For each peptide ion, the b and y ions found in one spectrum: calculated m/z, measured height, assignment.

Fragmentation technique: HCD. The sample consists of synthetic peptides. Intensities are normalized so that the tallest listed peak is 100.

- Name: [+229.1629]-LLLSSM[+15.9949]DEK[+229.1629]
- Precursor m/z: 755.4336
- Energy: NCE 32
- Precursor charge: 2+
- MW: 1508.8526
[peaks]
343.254 [100] = b_1, 505.318 [75] = y_2,
456.338 [67] = b_2, 569.422 [55] = b_3,
376.276 [49] = y_1, 656.454 [22] = b_4,
1005.549 [18] = b_7, 1054.529 [16] = y_7,
941.445 [13] = y_6, 620.345 [12] = y_3,
743.486 [10] = b_5, 854.413 [7] = y_5,
1134.591 [7] = b_8, 767.381 [2] = y_4,
890.522 [2] = b_6

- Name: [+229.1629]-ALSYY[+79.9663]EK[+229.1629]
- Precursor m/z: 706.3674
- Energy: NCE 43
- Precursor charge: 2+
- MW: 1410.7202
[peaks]
301.207 [100] = b_1, 376.276 [57] = y_1,
414.291 [46] = b_2, 501.323 [41] = b_3,
664.387 [19] = b_4, 505.318 [18] = y_2,
998.443 [13] = y_5, 748.348 [12] = y_3,
911.411 [8] = y_4, 907.416 [7] = b_5,
1036.459 [7] = b_6, 1111.527 [6] = y_6

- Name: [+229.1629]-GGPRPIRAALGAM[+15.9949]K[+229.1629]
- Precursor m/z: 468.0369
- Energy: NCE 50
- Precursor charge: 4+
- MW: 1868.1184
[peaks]
344.213 [100] = b_2, 376.276 [69] = y_1,
509.311 [61] = y_12^3+, 299.187 [36] = b_4^2+,
287.192 [33] = b_1, 321.873 [22] = b_7^3+,
404.256 [20] = b_6^2+, 807.504 [10] = b_6,
553.343 [9] = b_9^2+, 517.825 [8] = b_8^2+,
638.396 [8] = b_11^2+, 906.528 [8] = y_7,
369.231 [7] = b_9^3+, 347.714 [6] = b_5^2+,
425.933 [6] = b_11^3+, 597.367 [5] = b_4,
763.464 [5] = y_12^2+, 835.491 [5] = y_6,
609.885 [4] = b_10^2+, 694.420 [4] = b_5,
345.552 [3] = b_8^3+, 523.311 [3] = y_2,
764.454 [3] = y_5, 1105.679 [3] = b_9,
441.266 [2] = b_3

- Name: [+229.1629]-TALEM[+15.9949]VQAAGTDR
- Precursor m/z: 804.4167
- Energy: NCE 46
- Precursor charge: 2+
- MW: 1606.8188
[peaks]
175.119 [100] = y_1, 402.255 [82] = b_2,
644.382 [63] = b_4, 331.218 [61] = b_1,
515.339 [58] = b_3, 290.146 [14] = y_2,
817.416 [13] = y_8, 519.252 [12] = y_5,
590.289 [12] = y_6, 448.215 [10] = y_4,
718.348 [8] = y_7, 791.417 [7] = b_5,
391.194 [4] = y_3, 890.485 [1] = b_6

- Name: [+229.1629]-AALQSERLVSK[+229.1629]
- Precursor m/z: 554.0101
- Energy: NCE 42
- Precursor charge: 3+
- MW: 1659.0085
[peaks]
463.308 [100] = y_2, 485.328 [60] = b_3,
372.244 [58] = b_2, 562.376 [54] = y_3,
376.276 [44] = y_1, 613.387 [44] = b_4,
301.207 [38] = b_1, 675.460 [34] = y_4,
493.285 [28] = b_7^2+, 416.284 [26] = y_5^2+,
700.419 [16] = b_5, 680.411 [14] = y_10^2+,
829.462 [14] = b_6, 549.827 [8] = b_8^2+,
644.893 [8] = y_9^2+, 588.351 [6] = y_8^2+,
599.361 [6] = b_9^2+, 642.877 [6] = b_10^2+,
480.806 [4] = y_6^2+, 524.322 [4] = y_7^2+

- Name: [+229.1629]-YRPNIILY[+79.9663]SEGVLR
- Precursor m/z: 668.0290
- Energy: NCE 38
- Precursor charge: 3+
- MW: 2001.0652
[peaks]
175.119 [100] = y_1, 493.803 [79] = b_6^2+,
1016.481 [72] = y_8, 808.408 [66] = b_11^2+,
444.293 [62] = y_4, 550.345 [59] = b_7^2+,
671.860 [43] = b_8^2+, 437.261 [41] = b_5^2+,
903.397 [39] = y_7, 380.719 [37] = b_4^2+,
1129.565 [33] = y_9, 660.367 [30] = y_6,
779.897 [29] = b_10^2+, 857.942 [22] = b_12^2+,
715.376 [20] = b_9^2+, 275.171 [18] = b_2^2+,
873.514 [16] = b_5, 288.203 [15] = y_2,
573.336 [15] = y_5, 914.484 [12] = b_13^2+,
549.335 [9] = b_2, 805.427 [8] = y_13^2+,
986.598 [8] = b_6, 1242.649 [8] = y_10,
508.744 [7] = y_8^2+, 1453.745 [7] = y_12,
393.234 [6] = b_1, 387.271 [5] = y_3,
760.430 [5] = b_4

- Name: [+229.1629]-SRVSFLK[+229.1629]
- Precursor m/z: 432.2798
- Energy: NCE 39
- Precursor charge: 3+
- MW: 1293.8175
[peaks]
376.276 [100] = y_1, 489.360 [72] = y_2,
237.155 [32] = b_2^2+, 636.428 [20] = y_3,
723.460 [16] = y_4, 460.282 [11] = b_6^2+,
403.740 [10] = b_5^2+, 330.206 [9] = b_4^2+,
822.529 [6] = y_5, 317.202 [5] = b_1,
806.472 [4] = b_5, 286.690 [3] = b_3^2+,
473.303 [3] = b_2, 919.556 [3] = b_6,
245.184 [2] = y_2^2+, 489.819 [2] = y_6^2+,
572.372 [1] = b_3, 659.404 [1] = b_4

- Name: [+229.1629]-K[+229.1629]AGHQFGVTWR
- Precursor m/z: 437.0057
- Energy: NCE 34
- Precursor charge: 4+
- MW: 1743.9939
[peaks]
426.776 [100] = b_4^2+, 358.247 [39] = b_3^2+,
327.540 [35] = b_5^3+, 618.336 [29] = y_5,
462.246 [21] = y_3, 490.806 [18] = b_5^2+,
284.853 [13] = b_4^3+, 175.119 [12] = y_1,
765.404 [12] = y_6, 395.570 [8] = b_7^3+,
361.198 [7] = y_2, 344.179 [5] = y_8^3+,
561.314 [5] = y_4, 376.562 [4] = b_6^3+,
592.851 [4] = b_7^2+, 329.736 [3] = b_2^2+,
294.218 [2] = b_1^2+, 524.301 [2] = b_10^3+,
564.340 [1] = b_6^2+, 715.487 [1] = b_3,
893.463 [1] = y_7

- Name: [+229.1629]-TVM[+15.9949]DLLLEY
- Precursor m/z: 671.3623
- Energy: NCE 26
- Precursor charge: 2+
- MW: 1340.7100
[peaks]
918.517 [100] = b_6, 805.433 [57] = b_5,
1031.601 [44] = b_7, 692.349 [24] = b_4,
1160.643 [7] = b_8, 182.081 [6] = y_1,
311.124 [6] = y_2, 424.208 [5] = y_3,
577.322 [2] = b_3, 430.286 [1] = b_2

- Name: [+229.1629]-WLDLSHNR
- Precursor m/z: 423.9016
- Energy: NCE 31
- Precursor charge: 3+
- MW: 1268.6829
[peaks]
644.361 [100] = b_3, 513.253 [54] = y_4,
426.221 [35] = y_3, 213.614 [25] = y_3^2+,
416.250 [22] = b_1, 529.334 [21] = b_2,
257.130 [20] = y_4^2+, 289.162 [20] = y_2,
626.337 [11] = y_5, 757.445 [11] = b_4,
175.119 [10] = y_1, 313.672 [8] = y_5^2+,
741.364 [7] = y_6, 844.477 [6] = b_5,
854.448 [2] = y_7, 371.186 [1] = y_6^2+